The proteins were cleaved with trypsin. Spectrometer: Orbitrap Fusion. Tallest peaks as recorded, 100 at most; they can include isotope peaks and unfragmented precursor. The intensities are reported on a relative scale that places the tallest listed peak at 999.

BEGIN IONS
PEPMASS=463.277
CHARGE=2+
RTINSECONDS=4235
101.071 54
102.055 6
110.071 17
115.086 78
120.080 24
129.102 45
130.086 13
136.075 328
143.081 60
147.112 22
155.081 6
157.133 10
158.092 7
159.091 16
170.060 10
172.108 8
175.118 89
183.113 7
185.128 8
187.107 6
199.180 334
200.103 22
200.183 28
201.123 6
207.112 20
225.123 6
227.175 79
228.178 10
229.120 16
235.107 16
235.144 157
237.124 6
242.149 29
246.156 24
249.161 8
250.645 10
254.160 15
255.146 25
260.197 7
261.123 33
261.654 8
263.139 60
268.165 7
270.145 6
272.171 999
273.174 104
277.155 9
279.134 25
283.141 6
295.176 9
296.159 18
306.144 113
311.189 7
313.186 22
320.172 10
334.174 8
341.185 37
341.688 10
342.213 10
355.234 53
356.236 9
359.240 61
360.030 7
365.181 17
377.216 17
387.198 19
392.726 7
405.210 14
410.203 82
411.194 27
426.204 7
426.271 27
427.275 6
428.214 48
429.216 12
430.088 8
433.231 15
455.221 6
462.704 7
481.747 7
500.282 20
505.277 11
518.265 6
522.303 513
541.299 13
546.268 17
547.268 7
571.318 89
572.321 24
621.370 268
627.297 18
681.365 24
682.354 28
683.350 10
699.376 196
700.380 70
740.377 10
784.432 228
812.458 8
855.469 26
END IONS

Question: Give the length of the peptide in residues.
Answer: Residue count: 8.

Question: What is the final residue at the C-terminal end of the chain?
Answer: Arginine, R.

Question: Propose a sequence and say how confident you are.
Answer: LIQALDPR
Assignment confidence: 0.99

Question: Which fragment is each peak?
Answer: [(101.071, "imm. Q"), (157.133, "internal AL-CO"), (158.092, "y1-NH3"), (172.108, "internal QA-CO"), (175.118, "y1"), (185.128, "internal AL"), (199.180, "a2"), (200.103, "internal QA"), (200.183, "a2 isotope"), (227.175, "b2"), (228.178, "b2 isotope"), (242.149, "internal IQ"), (250.645, "y4++"), (254.160, "y2-H2O"), (255.146, "y2-NH3"), (272.171, "y2"), (273.174, "y2 isotope"), (277.155, "y5-H2O++"), (313.186, "internal IQA"), (341.185, "y6-H2O++"), (341.688, "y6-H2O++ isotope"), (355.234, "b3"), (356.236, "b3 isotope"), (387.198, "y3"), (426.271, "b4"), (427.275, "b4 isotope"), (428.214, "internal QALD"), (429.216, "internal QALD isotope"), (500.282, "y4"), (571.318, "y5"), (572.321, "y5 isotope"), (681.365, "y6-H2O"), (682.354, "y6-NH3"), (699.376, "y6"), (700.380, "y6 isotope"), (812.458, "y7")]
Further peaks fit a co-eluting peptide: AAYVYLAR (2+), giving b2 143.081, y2 246.156, b3 306.144, y3 359.240, b4 405.210, y4 522.303, y5 621.370, y6 784.432, y7 855.469